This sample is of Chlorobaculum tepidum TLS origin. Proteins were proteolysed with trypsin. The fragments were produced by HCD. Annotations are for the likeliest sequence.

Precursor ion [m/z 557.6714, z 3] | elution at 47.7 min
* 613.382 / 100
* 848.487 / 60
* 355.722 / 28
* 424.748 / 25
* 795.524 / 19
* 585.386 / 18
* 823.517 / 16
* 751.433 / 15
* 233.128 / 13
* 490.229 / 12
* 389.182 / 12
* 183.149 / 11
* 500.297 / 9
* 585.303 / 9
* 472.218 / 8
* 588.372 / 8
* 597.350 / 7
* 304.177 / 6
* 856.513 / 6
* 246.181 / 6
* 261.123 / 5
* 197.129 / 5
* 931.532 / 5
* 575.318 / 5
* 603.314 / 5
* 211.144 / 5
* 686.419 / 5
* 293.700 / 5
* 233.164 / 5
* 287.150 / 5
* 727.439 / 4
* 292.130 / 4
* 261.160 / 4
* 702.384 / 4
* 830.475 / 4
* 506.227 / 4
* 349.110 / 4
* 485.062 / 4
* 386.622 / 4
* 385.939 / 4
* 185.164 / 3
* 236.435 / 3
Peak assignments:
y2 +VK: 246.181
y5 +QTI: 588.372
y6 +Y: 751.433
y7 +P: 848.487
y7++: 424.748
b2 +FR: 304.177
b4 +PV: 500.297
b5 +L: 613.382
b6++ +P: 355.722
b7 +I: 823.517
y7-H2O: 830.475
b2-NH3: 287.150
b10-H2O++: 597.350
a5: 585.386
a7: 795.524
internal-LP-CO: 183.149
internal-PV: 197.129
internal-LP: 211.144
internal-PY-CO: 233.128
internal-PY: 261.123
internal-YQ: 292.130
internal-PYQ: 389.182
internal-PYQT: 490.229
internal-PYQTI: 603.314
internal-PYQTIV: 702.384
ID: FRPVLPIPYQTIVK, secure, 99%
Chemical formula: C82H131N19O18
Calculated monoisotopic mass: 1669.9919 Da
Precursor mass error: +0.3 ppm
Matched intensity: 83%
Bonds covered: 8 of 13
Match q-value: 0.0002
Protein match: Ribonuclease HII (rnhB, Q8KAA5)
Location: 121-134
Species: Chlorobaculum tepidum